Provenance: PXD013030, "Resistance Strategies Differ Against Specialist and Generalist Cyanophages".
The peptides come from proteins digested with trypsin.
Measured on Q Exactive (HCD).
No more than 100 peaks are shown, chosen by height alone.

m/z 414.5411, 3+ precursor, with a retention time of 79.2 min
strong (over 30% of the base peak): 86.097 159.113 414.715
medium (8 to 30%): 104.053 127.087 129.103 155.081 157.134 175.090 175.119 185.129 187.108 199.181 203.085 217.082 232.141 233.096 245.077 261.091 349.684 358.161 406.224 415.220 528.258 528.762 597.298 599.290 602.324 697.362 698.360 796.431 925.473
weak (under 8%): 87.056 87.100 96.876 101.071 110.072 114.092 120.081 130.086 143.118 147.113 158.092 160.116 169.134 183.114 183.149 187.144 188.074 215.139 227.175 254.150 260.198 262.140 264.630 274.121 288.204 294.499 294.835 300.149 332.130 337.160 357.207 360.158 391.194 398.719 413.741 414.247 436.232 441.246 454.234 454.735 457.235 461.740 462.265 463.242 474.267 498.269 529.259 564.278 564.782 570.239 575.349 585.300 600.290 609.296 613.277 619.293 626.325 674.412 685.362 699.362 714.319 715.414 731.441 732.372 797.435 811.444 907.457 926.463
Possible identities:
* SVDEIVAHTDR (0.99)
Modifications: none; Mass error: -2.7 ppm; Explained intensity: 46%; Backbone bonds with an ion: 7 of 10; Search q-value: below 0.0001; Observed mass: 1240.601 Da; Order not fixed by the main ion series: S1-V2, D3-E4, T9-D10
Annotated peaks: 86.097: immonium L/I | 87.100: immonium L/I M+1 | 110.072: immonium H | 158.092: y1-NH3 | 159.113: a2 | 160.116: a2 M+1 | 175.119: y1 | 187.108: b2 | 217.082: internal TD | 245.077: internal DE | 264.630: y4++ | 300.149: y5++ | 349.684: y6++ | 358.161: internal DEI | 391.194: y3 | 406.224: y7++ | 461.740: y8-H2O++ | 528.258: y4 | 529.259: y4 M+1 | 599.290: y5 | 600.290: y5 M+1 | 698.360: y6 | 699.362: y6 M+1 | 811.444: y7
Another precursor seems to contribute: IAMEVAQHVDK [z=3] - 147.113: y1 | 185.129: b2 | 262.140: y2 | 498.269: y4 | 626.325: y5 | 697.362: y6 | 796.431: y7 | 925.473: y8